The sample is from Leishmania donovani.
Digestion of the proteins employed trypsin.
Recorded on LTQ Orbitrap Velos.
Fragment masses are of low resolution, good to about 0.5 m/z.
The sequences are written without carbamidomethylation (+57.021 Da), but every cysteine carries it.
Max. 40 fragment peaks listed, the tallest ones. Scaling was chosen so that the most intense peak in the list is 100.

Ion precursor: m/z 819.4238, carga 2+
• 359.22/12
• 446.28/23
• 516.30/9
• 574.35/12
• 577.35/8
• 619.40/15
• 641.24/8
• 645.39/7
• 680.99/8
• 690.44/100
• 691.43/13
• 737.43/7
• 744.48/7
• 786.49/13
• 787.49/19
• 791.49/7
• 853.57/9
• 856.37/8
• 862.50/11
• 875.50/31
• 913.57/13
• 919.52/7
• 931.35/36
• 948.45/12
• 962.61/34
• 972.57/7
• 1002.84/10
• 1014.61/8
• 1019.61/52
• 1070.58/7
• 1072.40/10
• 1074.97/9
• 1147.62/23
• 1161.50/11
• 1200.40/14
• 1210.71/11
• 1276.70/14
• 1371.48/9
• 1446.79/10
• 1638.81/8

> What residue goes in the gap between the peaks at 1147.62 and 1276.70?
The observed gap, 129.08, agrees with the residue mass of glutamate (E), 129.04.

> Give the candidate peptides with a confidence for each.
FLTEQGSANPFGTLR (99%)

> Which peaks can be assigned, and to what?
y4 (446.28), y11(2+) (574.35), b5 (619.40), y6 (690.44), y6 isotope (691.43), y7-18 (786.49), y7-17 (787.49), y8 (875.50), b9 (948.45), y9 (962.61), y10 (1019.61), y11 (1147.62), y12 (1276.70), b14-17 (1446.79)